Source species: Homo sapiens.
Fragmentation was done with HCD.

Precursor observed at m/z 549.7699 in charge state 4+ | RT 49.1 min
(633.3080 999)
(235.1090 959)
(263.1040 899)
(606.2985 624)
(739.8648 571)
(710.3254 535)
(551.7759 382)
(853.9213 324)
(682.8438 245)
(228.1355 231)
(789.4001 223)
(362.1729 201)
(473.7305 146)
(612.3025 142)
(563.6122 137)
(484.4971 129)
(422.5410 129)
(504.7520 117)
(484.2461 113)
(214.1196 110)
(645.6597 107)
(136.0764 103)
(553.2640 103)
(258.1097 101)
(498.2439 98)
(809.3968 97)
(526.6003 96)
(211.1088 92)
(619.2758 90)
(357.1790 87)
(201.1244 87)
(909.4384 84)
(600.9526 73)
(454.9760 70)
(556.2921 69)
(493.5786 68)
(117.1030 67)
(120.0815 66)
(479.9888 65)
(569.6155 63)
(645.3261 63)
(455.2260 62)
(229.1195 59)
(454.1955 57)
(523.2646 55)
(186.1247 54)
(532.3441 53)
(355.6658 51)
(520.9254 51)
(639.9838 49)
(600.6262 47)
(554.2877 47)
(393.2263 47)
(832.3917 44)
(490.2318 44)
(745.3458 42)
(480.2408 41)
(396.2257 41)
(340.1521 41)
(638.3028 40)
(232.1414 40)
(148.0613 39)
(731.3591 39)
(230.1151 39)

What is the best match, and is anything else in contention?
1. DFVQEVNVYGVHVPDHEGR	secure

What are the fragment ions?
* 232.1414 = y2
* 498.2439 = y4
* 710.3254 = y6
* 355.6658 = y6^2
* 809.3968 = y7
* 473.7305 = y8^2
* 523.2646 = y9^2
* 551.7759 = y10^2
* 633.3080 = y11^2
* 422.5410 = y11^3
* 682.8438 = y12^2
* 739.8648 = y13^2
* 493.5786 = y13^3
* 789.4001 = y14^2
* 526.6003 = y14^3
* 853.9213 = y15^2
* 569.6155 = y15^3
* 612.3025 = y16^3
* 645.3261 = y17^3
* 484.2461 = y17^4
* 263.1040 = b2
* 362.1729 = b3
* 490.2318 = b4
* 619.2758 = b5
* 832.3917 = b7
* 909.4384 = b16-H2O^2
* 235.1090 = a2
* 186.1247 = int VN-CO
* 201.1244 = int EV-CO
* 211.1088 = int EV-H2O
* 214.1196 = int VN
* 228.1355 = int VQ
* 229.1195 = int EV
* 230.1151 = int QE-CO
* 258.1097 = int QE
* 357.1790 = int VQE
* 393.2263 = int GVHV
* 120.0815 = imm. F
* 136.0764 = imm. Y
* 484.4971 = y17^4 M+1
* 645.6597 = y17^3 M+1